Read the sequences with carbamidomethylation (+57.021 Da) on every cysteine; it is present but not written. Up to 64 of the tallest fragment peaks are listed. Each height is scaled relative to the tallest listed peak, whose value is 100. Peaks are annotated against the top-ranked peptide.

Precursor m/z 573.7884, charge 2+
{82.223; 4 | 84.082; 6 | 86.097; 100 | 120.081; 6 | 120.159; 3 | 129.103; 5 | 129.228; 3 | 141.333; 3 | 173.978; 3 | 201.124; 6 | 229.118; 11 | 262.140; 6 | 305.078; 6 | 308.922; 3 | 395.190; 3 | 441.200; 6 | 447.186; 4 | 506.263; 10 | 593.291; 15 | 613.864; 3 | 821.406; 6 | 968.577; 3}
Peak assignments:
imm(L/I)	86.097
y5	593.291
int ID	229.118
y4	506.263
imm(F)	120.081
imm(K-NH3)	84.082
b4	441.200
y2	262.140
y7	821.406
int IS	201.124
y1-H2O	129.103
int SPFD	447.186
Possible sequences: {"[Gln->pyro-Glu]-QTIDISPFDK": "almost certain, 99%"}
Chemical formula: C52H79N11O18 | Monoisotopic mass: 1145.5605 Da | Mass error: +1.6 ppm | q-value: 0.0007 | From protein: Mannan endo-1,4-beta-mannosidase A (SMACR_08144, A0A8S8ZGC8) | Location: 119-128 | Organism: Sordaria macrospora | Observed mass: 1145.562 Da | Residues whose order the peaks leave open: Q1-I3, P7-F8, D9-K10

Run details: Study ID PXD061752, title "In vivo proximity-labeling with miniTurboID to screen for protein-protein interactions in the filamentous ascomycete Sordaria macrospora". This one is from Sordaria macrospora. Mycelium grown 3 days in BMM, biotin pulse; lysis, Strep-Tactin affinity capture of biotinylated proteins, SDS-PAGE, in-gel trypsin digestion, C18 StageTips; nanoLC C18 on Q Exactive HF, data-dependent top10 HCD; MaxQuant LFQ. The sample: material: mycelium, biotin affinity-enriched proteins; medium: Biomalt maize medium. enzyme=trypsin. The instrument used was Q Exactive HF. Fragment m/z values are singly charged equivalents where a charge could be assigned, and as recorded otherwise.